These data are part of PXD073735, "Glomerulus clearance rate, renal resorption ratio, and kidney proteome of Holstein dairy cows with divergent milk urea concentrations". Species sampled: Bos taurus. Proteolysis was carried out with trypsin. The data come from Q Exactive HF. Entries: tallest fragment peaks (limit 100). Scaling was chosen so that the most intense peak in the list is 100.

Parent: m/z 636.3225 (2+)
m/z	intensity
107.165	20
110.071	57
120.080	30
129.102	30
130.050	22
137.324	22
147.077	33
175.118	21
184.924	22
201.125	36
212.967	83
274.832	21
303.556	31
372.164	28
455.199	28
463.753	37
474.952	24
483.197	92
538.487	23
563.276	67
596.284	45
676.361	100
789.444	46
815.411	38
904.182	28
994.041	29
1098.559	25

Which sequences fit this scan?
(-17.03)-QFSHLIESTAR (prob. 99%)

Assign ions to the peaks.
- y1 +R, 175.118
- y5, 563.276
- y6 +I, 676.361
- y7 +L, 789.444
- y8++ +H, 463.753
- b4, 483.197
- b5 +L, 596.284
- a4, 455.199
- internal FSH, 372.164
- Imm-H, 110.071
- Imm-F, 120.080

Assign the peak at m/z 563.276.
m/z 563.276 represents y5, namely the last 5 residues (ESTAR), charge 1+.